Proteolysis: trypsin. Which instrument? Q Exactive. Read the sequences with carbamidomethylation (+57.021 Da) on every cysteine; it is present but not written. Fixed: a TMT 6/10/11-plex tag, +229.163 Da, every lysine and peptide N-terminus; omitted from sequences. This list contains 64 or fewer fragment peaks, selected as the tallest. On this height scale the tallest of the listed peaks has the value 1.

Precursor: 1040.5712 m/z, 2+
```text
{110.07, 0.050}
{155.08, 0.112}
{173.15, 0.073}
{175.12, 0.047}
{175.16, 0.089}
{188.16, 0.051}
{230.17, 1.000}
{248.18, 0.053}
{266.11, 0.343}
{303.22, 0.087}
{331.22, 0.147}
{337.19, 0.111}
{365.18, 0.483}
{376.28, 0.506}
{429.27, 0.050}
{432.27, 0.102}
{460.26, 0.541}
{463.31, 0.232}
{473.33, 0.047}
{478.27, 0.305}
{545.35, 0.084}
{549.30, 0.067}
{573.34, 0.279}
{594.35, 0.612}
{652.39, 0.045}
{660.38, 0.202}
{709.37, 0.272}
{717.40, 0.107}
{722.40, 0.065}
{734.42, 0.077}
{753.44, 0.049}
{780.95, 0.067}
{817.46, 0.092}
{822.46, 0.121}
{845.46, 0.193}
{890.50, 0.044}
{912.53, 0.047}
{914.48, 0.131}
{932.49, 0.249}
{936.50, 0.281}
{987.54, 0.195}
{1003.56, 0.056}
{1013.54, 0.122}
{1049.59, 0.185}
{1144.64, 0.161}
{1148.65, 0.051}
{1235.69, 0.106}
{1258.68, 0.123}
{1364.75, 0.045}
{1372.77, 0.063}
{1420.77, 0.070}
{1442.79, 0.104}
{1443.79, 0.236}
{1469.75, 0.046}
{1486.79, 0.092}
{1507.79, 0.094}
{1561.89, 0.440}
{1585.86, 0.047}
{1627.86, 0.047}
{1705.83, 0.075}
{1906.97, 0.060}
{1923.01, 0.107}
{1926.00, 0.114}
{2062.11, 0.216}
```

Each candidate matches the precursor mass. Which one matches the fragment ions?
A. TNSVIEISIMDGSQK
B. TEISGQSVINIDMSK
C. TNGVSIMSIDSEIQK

B
For the b and y ions, the match counts are 2 for A, 21 for B and 3 for C.

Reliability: near certain, 99%
Annotation: y1 376.28; y2 463.31; y3 594.35; y4 709.37; y5 822.46; y6 936.50; y7 1049.59; y8 1148.65; y9 1235.69; y11 1420.77; y12 1507.79; b1 331.22; b2 460.26; b3 573.34; b4 660.38; b5 717.40; b6 845.46; b7 932.49; b9 1144.64; b10 1258.68; b12 1486.79; b7-H2O 914.48; b8-H2O 1013.54; a1 303.22; a2 432.27; a3 545.35; a6 817.46; intact tag 230.17